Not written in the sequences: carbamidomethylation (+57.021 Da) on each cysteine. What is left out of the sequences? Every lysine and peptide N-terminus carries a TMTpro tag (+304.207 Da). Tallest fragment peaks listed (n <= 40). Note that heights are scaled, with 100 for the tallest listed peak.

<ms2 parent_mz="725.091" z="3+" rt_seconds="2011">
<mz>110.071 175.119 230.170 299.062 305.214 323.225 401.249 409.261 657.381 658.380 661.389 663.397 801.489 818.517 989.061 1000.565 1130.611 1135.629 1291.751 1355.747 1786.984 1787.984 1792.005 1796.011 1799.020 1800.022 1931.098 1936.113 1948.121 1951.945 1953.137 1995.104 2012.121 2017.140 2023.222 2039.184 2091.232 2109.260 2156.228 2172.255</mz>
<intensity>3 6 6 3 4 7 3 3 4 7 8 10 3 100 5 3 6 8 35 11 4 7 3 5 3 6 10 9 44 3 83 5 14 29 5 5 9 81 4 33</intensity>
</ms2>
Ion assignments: 175.119 = y1 | 818.517 = y4 | 1355.747 = b6 | 801.489 = y4-NH3 | 401.249 = y4-NH3 2+ | 1291.751 = b6-CH4SO | 305.214 = cleaved tag
Call: NLM[+15.9949]EKDPNKR (prob. 0.60)
Observed mass: 2172.251 Da

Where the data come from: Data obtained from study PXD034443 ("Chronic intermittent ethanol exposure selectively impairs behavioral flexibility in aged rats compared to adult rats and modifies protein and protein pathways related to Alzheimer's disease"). In terms of species, the sample is from Rattus norvegicus. Experimental condition: material: hippocampus; time: young adult (8 weeks old at start); tmt mix: ethanol gavage and water gavage rats; fraction: 10. Cleaved with trypsin. For these measurements the instrument was Q Exactive HF.